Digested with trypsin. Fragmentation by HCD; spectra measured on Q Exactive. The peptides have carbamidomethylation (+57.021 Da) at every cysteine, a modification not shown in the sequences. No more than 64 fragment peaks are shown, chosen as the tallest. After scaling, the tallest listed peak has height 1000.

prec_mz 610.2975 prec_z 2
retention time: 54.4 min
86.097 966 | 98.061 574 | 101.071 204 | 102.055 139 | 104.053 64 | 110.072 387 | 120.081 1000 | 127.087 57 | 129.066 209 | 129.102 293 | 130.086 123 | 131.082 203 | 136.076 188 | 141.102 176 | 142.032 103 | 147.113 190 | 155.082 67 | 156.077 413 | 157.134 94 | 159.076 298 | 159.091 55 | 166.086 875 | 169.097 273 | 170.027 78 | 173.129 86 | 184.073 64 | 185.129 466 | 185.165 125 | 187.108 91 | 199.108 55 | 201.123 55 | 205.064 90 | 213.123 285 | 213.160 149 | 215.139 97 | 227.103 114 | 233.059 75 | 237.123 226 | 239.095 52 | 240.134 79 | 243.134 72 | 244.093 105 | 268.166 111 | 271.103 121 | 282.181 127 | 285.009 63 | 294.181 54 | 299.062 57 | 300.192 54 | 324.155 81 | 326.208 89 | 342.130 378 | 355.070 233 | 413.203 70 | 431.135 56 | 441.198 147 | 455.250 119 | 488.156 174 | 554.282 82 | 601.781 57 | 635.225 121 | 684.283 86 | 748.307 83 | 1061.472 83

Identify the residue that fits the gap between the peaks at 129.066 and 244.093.
Difference 115.027, in line with aspartate (D) (residue mass 115.027).

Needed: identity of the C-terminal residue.
Phenylalanine [F].

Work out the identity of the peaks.
166.09 -> y1, 237.12 -> y2, 324.16 -> y3, 129.07 -> b2, 244.09 -> b3, 684.28 -> b7, 101.07 -> a2, 601.78 -> precursor-NH3 2+, 282.18 -> internal IVS-H2O, 300.19 -> internal IVS, 342.13 -> internal DPE, 441.20 -> internal PEDV, 554.28 -> internal PEDVI, 86.10 -> immonium L/I, 102.06 -> immonium E, 120.08 -> immonium F

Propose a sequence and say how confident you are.
GADPEDVIVSAF
Chance of being right: 99%